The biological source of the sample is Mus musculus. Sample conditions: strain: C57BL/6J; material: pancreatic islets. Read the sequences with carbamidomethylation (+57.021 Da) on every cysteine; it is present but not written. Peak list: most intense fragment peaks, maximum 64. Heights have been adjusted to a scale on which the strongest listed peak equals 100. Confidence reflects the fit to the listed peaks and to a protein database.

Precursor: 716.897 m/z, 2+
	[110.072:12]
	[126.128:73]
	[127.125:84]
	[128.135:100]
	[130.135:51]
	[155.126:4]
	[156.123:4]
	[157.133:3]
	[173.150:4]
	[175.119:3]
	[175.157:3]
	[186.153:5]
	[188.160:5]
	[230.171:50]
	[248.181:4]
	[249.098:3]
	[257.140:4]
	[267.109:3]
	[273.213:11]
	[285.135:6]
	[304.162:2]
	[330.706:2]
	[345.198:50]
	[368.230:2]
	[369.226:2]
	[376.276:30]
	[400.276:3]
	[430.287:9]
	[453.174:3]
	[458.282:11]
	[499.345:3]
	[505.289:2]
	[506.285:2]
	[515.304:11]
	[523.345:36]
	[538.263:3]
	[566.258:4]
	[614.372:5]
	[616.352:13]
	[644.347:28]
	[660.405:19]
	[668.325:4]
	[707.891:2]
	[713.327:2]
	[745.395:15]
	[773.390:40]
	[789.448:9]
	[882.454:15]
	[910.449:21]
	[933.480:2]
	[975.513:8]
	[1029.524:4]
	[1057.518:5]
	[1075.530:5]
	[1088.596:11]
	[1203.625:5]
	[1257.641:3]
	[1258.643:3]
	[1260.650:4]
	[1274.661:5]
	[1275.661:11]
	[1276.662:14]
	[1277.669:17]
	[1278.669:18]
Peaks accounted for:
330.706  y5++
506.285  b8-H2O++
515.304  y4-NH3
616.352  a5
644.347  b5
660.405  y5
707.891  p-H2O++
745.395  a6
773.390  b6
789.448  y6
975.513  y7
1029.524  b8
1088.596  y8
Top hit: Q[Deamidated]KSLWEQKEKK
Est. probability: 90%
Also possible: QKSLWEQKEKK via the M+1 peak - 5%
Mods: deamidation on Q1 | Elemental formula: C64H105N17O20 | Backbone bonds with an ion: 5 of 10 | Measured neutral mass: 1431.779 Da | Order not fixed by the main ion series: Q1-S3, Q7-K8, E9-K11